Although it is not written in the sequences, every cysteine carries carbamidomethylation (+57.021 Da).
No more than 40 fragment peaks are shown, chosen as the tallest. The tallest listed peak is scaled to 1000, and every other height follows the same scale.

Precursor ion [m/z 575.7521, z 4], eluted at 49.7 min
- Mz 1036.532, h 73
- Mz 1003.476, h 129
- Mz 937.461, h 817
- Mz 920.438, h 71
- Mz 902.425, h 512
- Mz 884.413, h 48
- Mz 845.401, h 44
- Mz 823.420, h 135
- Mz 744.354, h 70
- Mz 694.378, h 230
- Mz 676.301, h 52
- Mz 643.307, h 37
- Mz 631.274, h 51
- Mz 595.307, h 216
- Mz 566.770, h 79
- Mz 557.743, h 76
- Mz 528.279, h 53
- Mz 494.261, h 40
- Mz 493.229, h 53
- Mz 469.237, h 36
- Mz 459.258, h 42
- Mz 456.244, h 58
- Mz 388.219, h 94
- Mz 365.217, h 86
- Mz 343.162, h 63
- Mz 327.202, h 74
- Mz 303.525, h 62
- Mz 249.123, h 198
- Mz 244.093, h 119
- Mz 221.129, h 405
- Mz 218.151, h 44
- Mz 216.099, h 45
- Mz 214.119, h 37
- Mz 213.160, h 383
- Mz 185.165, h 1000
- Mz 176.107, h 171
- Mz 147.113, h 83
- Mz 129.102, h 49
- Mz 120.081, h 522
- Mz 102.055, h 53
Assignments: 102.06 is imm(E) | 120.08 is imm(F) | 129.10 is y1-H2O | 147.11 is y1 | 221.13 is y5-H2O^2 | 388.22 is y4 | 459.26 is y5 | 557.74 is b8^2 | 631.27 is b9^2 | 676.30 is y7
Candidates, best first:
1) (+42.01)-INHCRFDEFFSEGCAPGSK (very low, 30%)
Precursor neutral mass: 2298.979 Da

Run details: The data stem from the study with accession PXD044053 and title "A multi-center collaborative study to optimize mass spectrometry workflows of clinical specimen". Sample origin: Homo sapiens. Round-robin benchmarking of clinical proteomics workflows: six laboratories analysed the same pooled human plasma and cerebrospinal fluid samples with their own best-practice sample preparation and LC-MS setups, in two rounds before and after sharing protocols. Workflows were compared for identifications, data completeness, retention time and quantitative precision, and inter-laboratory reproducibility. The proteins had been digested by trypsin. The technique used to fragment the peptides was HCD.